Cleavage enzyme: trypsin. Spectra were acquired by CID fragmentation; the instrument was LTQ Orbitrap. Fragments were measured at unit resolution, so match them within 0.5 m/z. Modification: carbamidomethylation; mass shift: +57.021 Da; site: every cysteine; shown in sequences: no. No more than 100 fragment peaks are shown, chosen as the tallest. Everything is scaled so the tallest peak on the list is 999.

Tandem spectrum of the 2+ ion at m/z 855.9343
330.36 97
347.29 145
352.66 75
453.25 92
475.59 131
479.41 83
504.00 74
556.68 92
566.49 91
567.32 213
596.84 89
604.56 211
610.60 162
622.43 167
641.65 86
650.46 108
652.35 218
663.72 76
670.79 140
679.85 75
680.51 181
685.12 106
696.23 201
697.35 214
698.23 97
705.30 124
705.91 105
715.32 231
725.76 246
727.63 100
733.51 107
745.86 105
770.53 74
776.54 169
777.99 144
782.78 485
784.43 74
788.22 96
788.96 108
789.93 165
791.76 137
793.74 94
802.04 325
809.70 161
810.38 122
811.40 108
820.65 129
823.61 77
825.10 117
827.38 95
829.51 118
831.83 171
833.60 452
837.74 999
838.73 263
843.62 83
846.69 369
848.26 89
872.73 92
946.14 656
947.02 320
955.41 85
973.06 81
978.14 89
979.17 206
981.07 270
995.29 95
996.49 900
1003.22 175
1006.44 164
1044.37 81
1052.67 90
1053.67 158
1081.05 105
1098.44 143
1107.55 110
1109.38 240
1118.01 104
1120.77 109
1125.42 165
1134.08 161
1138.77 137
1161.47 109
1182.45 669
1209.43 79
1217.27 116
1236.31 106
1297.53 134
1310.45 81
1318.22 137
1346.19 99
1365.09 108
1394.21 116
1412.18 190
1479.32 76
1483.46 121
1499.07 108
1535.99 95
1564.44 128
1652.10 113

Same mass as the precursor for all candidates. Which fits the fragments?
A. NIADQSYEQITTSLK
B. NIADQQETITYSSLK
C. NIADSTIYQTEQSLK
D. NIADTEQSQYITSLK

NIADSTIYQTEQSLK, choice C. b and y ion matches: 5 for A, 9 for B, 15 for C and 5 for D.

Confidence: confident
Peak labels: 996.49 y8, 833.60 y7, 846.69 parent-H2O++, 1109.38 y9, 715.32 b7, 697.35 b7-H2O, 1006.44 b9, 347.29 y3, 1297.53 y11, 705.30 y6, 1107.55 b10, 698.23 b7-H2O iso1